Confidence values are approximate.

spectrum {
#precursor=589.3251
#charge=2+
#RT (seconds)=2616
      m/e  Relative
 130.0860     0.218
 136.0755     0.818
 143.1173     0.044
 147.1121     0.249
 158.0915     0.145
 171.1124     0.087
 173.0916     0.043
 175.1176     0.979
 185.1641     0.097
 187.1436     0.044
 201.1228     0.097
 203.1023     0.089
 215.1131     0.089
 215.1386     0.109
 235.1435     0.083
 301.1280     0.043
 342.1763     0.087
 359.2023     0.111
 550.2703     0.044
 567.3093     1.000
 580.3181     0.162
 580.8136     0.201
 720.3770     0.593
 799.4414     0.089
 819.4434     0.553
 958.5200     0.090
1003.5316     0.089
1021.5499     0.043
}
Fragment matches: {"175.1176": "y1", "550.2703": "y5", "720.3770": "y7", "819.4434": "y8", "203.1023": "b2", "359.2023": "b3", "799.4414": "b8", "1003.5316": "b10", "158.0915": "y1-NH3", "215.1131": "y2-NH3", "958.5200": "y9-NH3", "342.1763": "b3-NH3", "580.3181": "parent-H2O++", "580.8136": "parent-NH3++", "143.1173": "int(GI-CO)", "171.1124": "int(GI)"}
Peptide matches: {"TTRVGINGFGR": 0.99}
Calculated monoisotopic mass: 1176.6364 Da | Precursor error: -0.6 ppm | Intensity explained: 55% | Cleavages seen: 6 of 10 | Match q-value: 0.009 | Stretches of unproven order: G5-I6, N7-G8, F9-G10

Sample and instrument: Protease used: trypsin. Instrument of acquisition: Q Exactive.